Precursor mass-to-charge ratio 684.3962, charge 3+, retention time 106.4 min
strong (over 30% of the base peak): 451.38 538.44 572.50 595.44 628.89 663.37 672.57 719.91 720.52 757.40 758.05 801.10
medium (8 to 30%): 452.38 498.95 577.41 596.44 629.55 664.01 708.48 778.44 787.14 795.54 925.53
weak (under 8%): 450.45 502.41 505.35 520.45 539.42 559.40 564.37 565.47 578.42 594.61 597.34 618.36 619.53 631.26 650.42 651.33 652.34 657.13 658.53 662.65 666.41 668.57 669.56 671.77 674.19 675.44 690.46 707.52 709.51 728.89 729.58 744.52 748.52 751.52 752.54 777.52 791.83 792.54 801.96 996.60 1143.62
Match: [+304.2071]-SITTAFAM[+15.9949]LSLGSK[+304.2071]
Confidence in the match: 99%
Modified residues: a TMTpro tag on the N-terminus, oxidation on M8 and a TMTpro tag on K14 | Chemical formula: C79[13C]14H157N17[15N]4O27S | Monoisotopic mass: 2050.1630 Da | Mass error: +1.9 ppm | Matched intensity: 71% | Backbone bonds with an ion: 11 of 13 | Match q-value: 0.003 | Precursor neutral mass: 2050.167 Da | Stretches of unproven order: S1-I2
Fragment assignments:
mz,ion
595.44,y3
451.38,y1
801.10,b13²⁺
719.91,b11-H2O²⁺
672.57,b10²⁺
572.50,b8²⁺
663.37,b10-H2O²⁺
757.40,b12²⁺
628.89,b9²⁺
538.44,y2
577.41,y3-H2O
596.44,y3 13C
498.95,b7²⁺
708.48,y4
795.54,y5
452.38,y1 13C
925.53,b6
778.44,b5
777.52,y5-H2O
996.60,b7
539.42,y2 13C
505.35,b2
1143.62,b8
709.51,y4 13C
707.52,b4

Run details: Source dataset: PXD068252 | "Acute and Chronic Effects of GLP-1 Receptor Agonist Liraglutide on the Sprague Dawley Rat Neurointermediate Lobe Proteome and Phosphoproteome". Sample species: Rattus norvegicus. Sample details: material: neurointermediate lobe of pituitary; strain: Sprague Dawley; fraction: 12. Digest: trypsin. The instrument was Orbitrap Fusion Lumos, and the fragmentation method was CID. Fragment masses are of low resolution, good to about 0.5 m/z.